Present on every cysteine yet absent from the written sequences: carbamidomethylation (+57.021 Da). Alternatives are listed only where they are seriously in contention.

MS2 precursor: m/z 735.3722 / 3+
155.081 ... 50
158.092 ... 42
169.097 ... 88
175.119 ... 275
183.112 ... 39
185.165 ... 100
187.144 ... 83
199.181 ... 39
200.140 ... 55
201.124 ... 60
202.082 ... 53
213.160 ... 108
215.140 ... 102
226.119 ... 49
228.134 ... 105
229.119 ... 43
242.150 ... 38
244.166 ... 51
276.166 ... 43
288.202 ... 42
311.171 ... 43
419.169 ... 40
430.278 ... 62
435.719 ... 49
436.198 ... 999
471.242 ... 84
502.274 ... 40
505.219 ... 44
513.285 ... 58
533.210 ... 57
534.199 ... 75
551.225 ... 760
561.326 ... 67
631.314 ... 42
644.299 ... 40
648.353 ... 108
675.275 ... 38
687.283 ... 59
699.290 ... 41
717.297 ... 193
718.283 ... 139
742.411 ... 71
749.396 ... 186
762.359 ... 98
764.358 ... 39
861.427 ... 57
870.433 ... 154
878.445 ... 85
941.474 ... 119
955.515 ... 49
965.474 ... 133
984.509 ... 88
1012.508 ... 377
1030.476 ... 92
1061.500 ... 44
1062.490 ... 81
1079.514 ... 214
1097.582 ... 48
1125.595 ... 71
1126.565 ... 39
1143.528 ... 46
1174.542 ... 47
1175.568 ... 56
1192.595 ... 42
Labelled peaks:
ion	m/z
y1+	175.119
y2+	288.202
y4+	430.278
y5+	561.326
y6+	648.353
y7+	749.396
y8+	878.445
y9+	965.474
y10+	1079.514
y11+	1192.595
b4+	513.285
b7+	870.433
b7++	435.719
b8+	941.474
b8++	471.242
b9+	1012.508
b10+	1125.595
y1-NH3+	158.092
y6-NH3+	631.314
y8-NH3+	861.427
y10-H2O+	1061.500
y10-NH3+	1062.490
y11-NH3+	1175.568
a9+	984.509
Top hit: LRQDLEDAAINSETSMAALR (0.99)
Modifications: none; Elemental formula: C90H154N28O34S; Calculated monoisotopic mass: 2203.0903 Da; Matched intensity: 38%; Backbone bonds with an ion: 13 of 19; Protein match: MYOsin heavy chain structural genes (myo-5, Q21000); Location: 1184-1203; Order not shown by the fragments: L1-D4, L5-D7

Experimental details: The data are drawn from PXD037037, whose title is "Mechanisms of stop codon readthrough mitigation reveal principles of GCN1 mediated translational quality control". The study's record names Caenorhabditis elegans and Homo sapiens. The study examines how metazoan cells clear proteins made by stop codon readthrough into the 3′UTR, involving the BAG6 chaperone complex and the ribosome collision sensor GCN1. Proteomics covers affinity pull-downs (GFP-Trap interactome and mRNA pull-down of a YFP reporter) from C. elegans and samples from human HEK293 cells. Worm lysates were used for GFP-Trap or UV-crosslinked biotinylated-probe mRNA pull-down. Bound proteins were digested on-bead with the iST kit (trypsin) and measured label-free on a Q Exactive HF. The sample was digested using trypsin. The peptide ions were fragmented by HCD; the mass spectrometer was Q Exactive HF.